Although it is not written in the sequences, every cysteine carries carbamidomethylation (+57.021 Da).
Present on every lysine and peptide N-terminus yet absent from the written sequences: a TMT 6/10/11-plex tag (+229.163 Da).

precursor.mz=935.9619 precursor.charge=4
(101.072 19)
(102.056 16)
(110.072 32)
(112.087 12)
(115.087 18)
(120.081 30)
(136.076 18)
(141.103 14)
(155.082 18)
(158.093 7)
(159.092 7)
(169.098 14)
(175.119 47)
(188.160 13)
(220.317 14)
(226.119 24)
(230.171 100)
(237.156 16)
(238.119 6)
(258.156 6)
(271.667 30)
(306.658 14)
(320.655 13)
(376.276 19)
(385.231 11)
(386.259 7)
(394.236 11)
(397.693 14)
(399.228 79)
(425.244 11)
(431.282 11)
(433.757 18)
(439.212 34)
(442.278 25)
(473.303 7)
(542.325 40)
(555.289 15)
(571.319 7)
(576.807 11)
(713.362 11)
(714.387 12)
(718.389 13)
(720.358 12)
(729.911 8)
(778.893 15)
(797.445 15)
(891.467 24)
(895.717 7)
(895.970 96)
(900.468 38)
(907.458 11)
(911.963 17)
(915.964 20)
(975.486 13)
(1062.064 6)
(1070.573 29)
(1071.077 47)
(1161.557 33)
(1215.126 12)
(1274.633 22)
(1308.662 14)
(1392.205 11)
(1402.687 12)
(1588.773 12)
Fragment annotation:
175.119	y1 +R
473.303	b2 +SR
237.156	b2^2+
320.655	b3^2+ +S[Phospho]
397.693	b5^2+ +PG
158.093	y1-NH3
258.156	y2-CH4SO
442.278	y4-CH4SO
571.319	y5-CH4SO
718.389	y6-CH4SO
975.486	y8-CH4SO
1161.557	y10-CH4SO
1274.633	y11-CH4SO
1588.773	y13-CH4SO
542.325	b3-H3PO4
271.667	b3-H3PO4^2+
797.445	b6-H3PO4
399.228	b6-H3PO4^2+
439.212	b6-H2O^2+
720.358	b14-H3PO4^2+
226.119	PAG internal
101.072	imm. Q
102.056	imm. E
112.087	imm. R-NH3
120.081	imm. F
159.092	imm. W
230.171	cleaved tag
Proposed peptide: SRS[Phospho]PGTPAGEGSGSPPKWQIGEQEFEALM[Oxidation]R
Estimated confidence: tentative

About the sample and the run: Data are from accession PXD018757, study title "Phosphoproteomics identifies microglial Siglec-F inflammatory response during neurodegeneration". Sample source (organism): Mus musculus. Sample conditions: method: TMT labelled, phosphopeptide enrichment, LC-MS/MS. Protein digestion was performed with trypsin. Fragmentation was carried out by HCD.